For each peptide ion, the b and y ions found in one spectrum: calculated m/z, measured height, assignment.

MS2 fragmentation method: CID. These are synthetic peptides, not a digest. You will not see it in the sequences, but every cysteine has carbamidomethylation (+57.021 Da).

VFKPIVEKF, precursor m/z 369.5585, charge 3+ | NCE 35
166.09, 5 "y1"; 188.12, 1 "b3++"; 212.12, 1 "y3++"; 247.14, 8 "b2"; 261.65, 5 "y4++"; 293.19, 3 "b5++";
294.18, 3 "y2"; 318.19, 1 "y5++"; 342.73, 6 "b6++"; 375.24, 1 "b3"; 407.25, 1 "b7++"; 423.22, 11 "y3";
430.77, 69 "y7++"; 471.29, 3 "b8++"; 472.29, 1 "b4"; 504.30, 100 "y8++"; 522.29, 12 "y4"; 585.38, 5 "b5";
635.38, 1 "y5"; 684.44, 1 "b6"; 732.43, 16 "y6"; 813.49, 1 "b7"; 860.52, 1 "y7"

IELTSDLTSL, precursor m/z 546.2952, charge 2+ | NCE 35
219.13, 100 "y2"; 243.13, 44 "b2"; 320.18, 55 "y3"; 356.22, 21 "b3"; 433.27, 85 "y4"; 457.27, 24 "b4";
635.32, 8 "y6"; 659.32, 69 "b6"; 736.37, 35 "y7"; 772.41, 40 "b7"; 849.46, 36 "y8"; 873.46, 87 "b8";
960.49, 67 "b9"; 978.50, 55 "y9"

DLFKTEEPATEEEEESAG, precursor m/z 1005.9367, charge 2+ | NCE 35
363.15, 2 "y4"; 376.19, 2 "b3"; 492.19, 2 "y5"; 504.28, 2 "b4"; 516.26, 1 "b9++"; 605.33, 2 "b5";
621.24, 3 "y6"; 631.30, 2 "b11++"; 695.82, 1 "b12++"; 734.37, 12 "b6"; 750.28, 7 "y7"; 760.34, 1 "b13++";
818.35, 5 "y15++"; 824.86, 2 "b14++"; 863.41, 100 "b7"; 879.32, 7 "y8"; 889.39, 17 "b15++"; 891.88, 11 "y16++";
932.90, 23 "b16++"; 948.42, 6 "y17++"; 960.47, 6 "b8"; 968.42, 53 "b17++"; 980.37, 6 "y9"; 1031.50, 9 "b9";
1051.41, 1 "y10"; 1132.55, 14 "b10"; 1148.46, 94 "y11"; 1261.59, 15 "b11"; 1277.50, 15 "y12"; 1390.64, 8 "b12";
1406.54, 3 "y13"; 1507.59, 5 "y14"; 1519.68, 6 "b13"; 1635.69, 2 "y15"; 1648.72, 5 "b14"; 1777.77, 4 "b15";
1864.80, 1 "b16"

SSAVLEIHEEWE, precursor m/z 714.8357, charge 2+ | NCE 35
246.11, 3 "b3"; 334.14, 27 "y2"; 345.18, 7 "b4"; 419.23, 1 "b8++"; 458.26, 7 "b5"; 463.18, 1 "y3";
483.75, 1 "b9++"; 486.21, 1 "y7++"; 542.75, 1 "y8++"; 548.27, 8 "b10++"; 587.30, 5 "b6"; 592.22, 8 "y4";
592.29, 8 "y9++"; 627.80, 22 "y10++"; 641.31, 59 "b11++"; 671.32, 1 "y11++"; 700.39, 3 "b7"; 729.28, 5 "y5";
837.45, 5 "b8"; 842.37, 13 "y6"; 966.49, 6 "b9"; 971.41, 26 "y7"; 1084.49, 33 "y8"; 1095.53, 100 "b10";
1183.56, 5 "y9"; 1254.60, 2 "y10"; 1281.61, 16 "b11"

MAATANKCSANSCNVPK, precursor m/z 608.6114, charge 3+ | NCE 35
172.12, 1 "y3++"; 203.08, 9 "b2"; 229.14, 1 "y4++"; 244.17, 19 "y2"; 274.12, 5 "b3"; 309.16, 2 "y5++";
343.23, 5 "y3"; 352.67, 2 "y6++"; 375.17, 5 "b4"; 409.69, 6 "y7++"; 445.21, 6 "y8++"; 446.21, 7 "b5";
457.28, 7 "y4"; 468.21, 7 "b9++"; 488.73, 6 "y9++"; 503.73, 10 "b10++"; 560.25, 19 "b6"; 560.75, 19 "b11++";
617.31, 6 "y5"; 632.79, 4 "y11++"; 684.28, 6 "b13++"; 688.34, 11 "b7"; 689.81, 17 "y12++"; 704.34, 11 "y6";
725.33, 32 "y13++"; 741.30, 27 "b14++"; 775.86, 23 "y14++"; 790.83, 51 "b15++"; 811.37, 100 "y15++"; 818.38, 14 "y7";
839.36, 14 "b16++"; 846.89, 35 "y16++"; 848.38, 13 "b8"; 889.42, 6 "y8"; 935.41, 2 "b9"; 976.45, 2 "y9";
1006.44, 4 "b10"; 1120.49, 1 "b11"; 1136.48, 1 "y10"; 1207.52, 1 "b12"; 1378.62, 1 "y12"

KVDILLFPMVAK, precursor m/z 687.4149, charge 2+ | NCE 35
218.15, 11 "y2"; 228.17, 10 "b2"; 317.22, 9 "y3"; 343.20, 28 "b3"; 403.24, 8 "y7++"; 448.26, 9 "y4";
456.28, 32 "b4"; 459.78, 5 "y8++"; 516.32, 52 "y9++"; 529.31, 21 "b9++"; 545.31, 100 "y5"; 569.37, 61 "b5";
573.83, 12 "y10++"; 614.36, 23 "b11++"; 623.37, 29 "y11++"; 682.45, 12 "b6"; 692.38, 4 "y6"; 805.46, 87 "y7";
829.52, 59 "b7"; 918.55, 93 "y8"; 926.57, 6 "b8"; 1031.63, 33 "y9"; 1057.61, 22 "b9"; 1146.66, 68 "y10";
1156.68, 36 "b10"; 1227.72, 37 "b11"; 1245.73, 42 "y11"

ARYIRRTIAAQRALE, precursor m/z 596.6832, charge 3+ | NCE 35
228.15, 9 "b2"; 261.14, 7 "y2"; 330.70, 9 "b5++"; 332.18, 9 "y3"; 344.19, 1 "y6++"; 391.21, 7 "b3";
408.75, 48 "b6++"; 436.25, 3 "y8++"; 459.28, 8 "b7++"; 486.78, 45 "y9++"; 488.28, 13 "y4"; 504.29, 41 "b4";
551.34, 12 "b9++"; 564.83, 100 "y10++"; 586.85, 8 "b10++"; 616.34, 5 "y5"; 642.88, 9 "y11++"; 650.88, 7 "b11++";
660.39, 33 "b5"; 687.38, 16 "y6"; 699.42, 29 "y12++"; 728.93, 6 "b12++"; 758.42, 29 "y7"; 764.45, 9 "b13++";
780.95, 55 "y13++"; 816.50, 4 "b6"; 820.99, 51 "b14++"; 871.50, 17 "y8"; 917.54, 6 "b7"; 972.55, 31 "y9";
1030.63, 1 "b8"; 1128.65, 1 "y10"

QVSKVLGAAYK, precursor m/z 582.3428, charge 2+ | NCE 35
228.13, 11 "b2"; 255.14, 1 "y5++"; 271.67, 1 "b5++"; 310.18, 14 "y2"; 315.17, 5 "b3"; 328.21, 1 "b6++";
361.22, 1 "y7++"; 381.21, 16 "y3"; 392.24, 2 "b8++"; 425.26, 13 "y8++"; 443.26, 6 "b4"; 452.25, 10 "y4";
468.78, 24 "y9++"; 509.27, 62 "y5"; 509.29, 62 "b10++"; 518.31, 19 "y10++"; 542.33, 8 "b5"; 622.36, 57 "y6";
655.41, 7 "b6"; 712.44, 2 "b7"; 721.42, 58 "y7"; 783.47, 7 "b8"; 849.52, 16 "y8"; 854.51, 8 "b9";
936.55, 100 "y9"; 1017.57, 21 "b10"; 1035.62, 6 "y10"

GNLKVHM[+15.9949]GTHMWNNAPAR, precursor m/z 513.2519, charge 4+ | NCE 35
172.07, 2 "b2"; 172.11, 2 "y3++"; 175.12, 4 "y1"; 207.63, 2 "y4++"; 217.13, 1 "b6+++"; 246.16, 2 "y2";
264.65, 1 "y5++"; 266.14, 1 "b7+++"; 285.15, 3 "b8+++"; 285.16, 3 "b3"; 318.83, 1 "b9+++"; 321.67, 1 "y6++";
325.19, 5 "b6++"; 343.21, 71 "y3"; 364.52, 1 "b10+++"; 366.18, 1 "y9+++"; 398.71, 4 "b7++"; 408.20, 2 "b11+++";
413.25, 3 "b4"; 414.25, 12 "y4"; 427.22, 2 "b8++"; 467.88, 6 "y12+++"; 470.23, 21 "b12+++"; 480.23, 8 "y8++";
508.24, 7 "b13+++"; 528.29, 9 "y5"; 546.25, 100 "b14+++"; 546.27, 100 "b10++"; 546.59, 100 "y14+++"; 548.76, 5 "y9++";
569.93, 27 "b15+++"; 589.28, 7 "y15+++"; 599.28, 2 "y10++"; 602.28, 1 "b16+++"; 611.79, 18 "b11++"; 625.96, 1 "b17+++";
626.98, 27 "y16+++"; 642.33, 13 "y6"; 649.38, 5 "b6"; 664.99, 17 "y17+++"; 701.31, 8 "y12++"; 704.83, 4 "b12++";
761.86, 11 "b13++"; 796.41, 1 "b7"; 818.88, 30 "b14++"; 819.37, 30 "y14++"; 828.41, 4 "y7"; 853.43, 1 "b8";
854.40, 4 "b15++"; 938.44, 1 "b17++"; 954.48, 1 "b9"; 959.45, 1 "y8"